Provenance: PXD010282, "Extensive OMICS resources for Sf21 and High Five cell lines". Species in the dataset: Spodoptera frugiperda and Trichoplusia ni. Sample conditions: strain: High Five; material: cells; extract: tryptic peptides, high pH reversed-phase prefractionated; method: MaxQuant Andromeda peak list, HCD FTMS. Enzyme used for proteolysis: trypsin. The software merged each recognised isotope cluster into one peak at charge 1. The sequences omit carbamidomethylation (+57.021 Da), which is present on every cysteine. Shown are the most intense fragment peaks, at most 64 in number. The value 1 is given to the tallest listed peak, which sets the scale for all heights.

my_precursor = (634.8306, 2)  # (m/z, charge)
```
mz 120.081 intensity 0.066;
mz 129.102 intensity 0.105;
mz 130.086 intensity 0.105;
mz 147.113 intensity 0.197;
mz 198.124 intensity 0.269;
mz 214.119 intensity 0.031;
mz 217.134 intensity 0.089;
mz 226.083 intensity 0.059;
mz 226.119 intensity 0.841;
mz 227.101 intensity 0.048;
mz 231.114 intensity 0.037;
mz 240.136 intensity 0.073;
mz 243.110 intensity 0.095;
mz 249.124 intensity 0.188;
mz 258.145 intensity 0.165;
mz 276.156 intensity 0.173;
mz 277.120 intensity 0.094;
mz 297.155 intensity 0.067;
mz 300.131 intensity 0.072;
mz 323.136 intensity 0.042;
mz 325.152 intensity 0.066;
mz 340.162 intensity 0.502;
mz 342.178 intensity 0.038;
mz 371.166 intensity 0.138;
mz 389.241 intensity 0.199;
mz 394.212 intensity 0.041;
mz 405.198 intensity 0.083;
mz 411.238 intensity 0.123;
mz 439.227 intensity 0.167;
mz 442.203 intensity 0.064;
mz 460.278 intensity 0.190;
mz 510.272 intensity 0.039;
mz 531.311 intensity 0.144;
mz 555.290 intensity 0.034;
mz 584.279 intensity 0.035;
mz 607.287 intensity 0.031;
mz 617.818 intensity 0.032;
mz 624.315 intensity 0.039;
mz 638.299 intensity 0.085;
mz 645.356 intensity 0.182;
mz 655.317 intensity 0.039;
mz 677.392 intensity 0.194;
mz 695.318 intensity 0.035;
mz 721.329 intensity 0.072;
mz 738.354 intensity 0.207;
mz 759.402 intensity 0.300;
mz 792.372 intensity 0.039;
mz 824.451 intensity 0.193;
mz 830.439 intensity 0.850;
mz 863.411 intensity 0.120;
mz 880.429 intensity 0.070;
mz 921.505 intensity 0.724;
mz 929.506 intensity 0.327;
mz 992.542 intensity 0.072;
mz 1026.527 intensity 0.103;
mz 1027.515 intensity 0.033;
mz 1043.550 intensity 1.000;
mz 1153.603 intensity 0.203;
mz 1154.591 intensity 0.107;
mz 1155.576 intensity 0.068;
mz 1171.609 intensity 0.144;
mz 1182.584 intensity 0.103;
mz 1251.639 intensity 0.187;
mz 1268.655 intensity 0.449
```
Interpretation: PQNVANNAALEK (99%)
Modified residues: none | Molecular formula: C53H89N17O19 | Monoisotopic mass: 1267.6521 Da | Error: -4.3 ppm | Explained intensity: 73% | Cleavages seen: 11 of 11 | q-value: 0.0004 | Species: Trichoplusia ni | Precursor neutral mass: 1267.647 Da | Termini: one end was not made by the enzyme
What each peak is:
```
mz 120.081 intensity 0.066 label unassigned;
mz 129.102 intensity 0.105 label y1-H2O;
mz 130.086 intensity 0.105 label y1-NH3;
mz 147.113 intensity 0.197 label y1;
mz 198.124 intensity 0.269 label a2;
mz 214.119 intensity 0.031 label internal NV;
mz 217.134 intensity 0.089 label unassigned;
mz 226.083 intensity 0.059 label unassigned;
mz 226.119 intensity 0.841 label b2;
mz 227.101 intensity 0.048 label unassigned;
mz 231.114 intensity 0.037 label unassigned;
mz 240.136 intensity 0.073 label unassigned;
mz 243.110 intensity 0.095 label internal QN;
mz 249.124 intensity 0.188 label unassigned;
mz 258.145 intensity 0.165 label y2-H2O;
mz 276.156 intensity 0.173 label y2;
mz 277.120 intensity 0.094 label unassigned;
mz 297.155 intensity 0.067 label unassigned;
mz 300.131 intensity 0.072 label internal ANN;
mz 323.136 intensity 0.042 label b3-NH3;
mz 325.152 intensity 0.066 label unassigned;
mz 340.162 intensity 0.502 label b3;
mz 342.178 intensity 0.038 label internal QNV;
mz 371.166 intensity 0.138 label internal ANNA;
mz 389.241 intensity 0.199 label y3;
mz 394.212 intensity 0.041 label unassigned;
mz 405.198 intensity 0.083 label unassigned;
mz 411.238 intensity 0.123 label a4;
mz 439.227 intensity 0.167 label b4;
mz 442.203 intensity 0.064 label unassigned;
mz 460.278 intensity 0.190 label y4;
mz 510.272 intensity 0.039 label b5;
mz 531.311 intensity 0.144 label y5;
mz 555.290 intensity 0.034 label unassigned;
mz 584.279 intensity 0.035 label unassigned;
mz 607.287 intensity 0.031 label b6-NH3;
mz 617.818 intensity 0.032 label unassigned;
mz 624.315 intensity 0.039 label b6;
mz 638.299 intensity 0.085 label unassigned;
mz 645.356 intensity 0.182 label y6;
mz 655.317 intensity 0.039 label unassigned;
mz 677.392 intensity 0.194 label unassigned;
mz 695.318 intensity 0.035 label unassigned;
mz 721.329 intensity 0.072 label b7-NH3;
mz 738.354 intensity 0.207 label b7;
mz 759.402 intensity 0.300 label y7;
mz 792.372 intensity 0.039 label b8-NH3;
mz 824.451 intensity 0.193 label unassigned;
mz 830.439 intensity 0.850 label y8;
mz 863.411 intensity 0.120 label unassigned;
mz 880.429 intensity 0.070 label b9;
mz 921.505 intensity 0.724 label unassigned;
mz 929.506 intensity 0.327 label y9;
mz 992.542 intensity 0.072 label unassigned;
mz 1026.527 intensity 0.103 label y10-NH3;
mz 1027.515 intensity 0.033 label unassigned;
mz 1043.550 intensity 1.000 label y10;
mz 1153.603 intensity 0.203 label y11-H2O;
mz 1154.591 intensity 0.107 label y11-NH3;
mz 1155.576 intensity 0.068 label unassigned;
mz 1171.609 intensity 0.144 label y11;
mz 1182.584 intensity 0.103 label unassigned;
mz 1251.639 intensity 0.187 label unassigned;
mz 1268.655 intensity 0.449 label precursor
```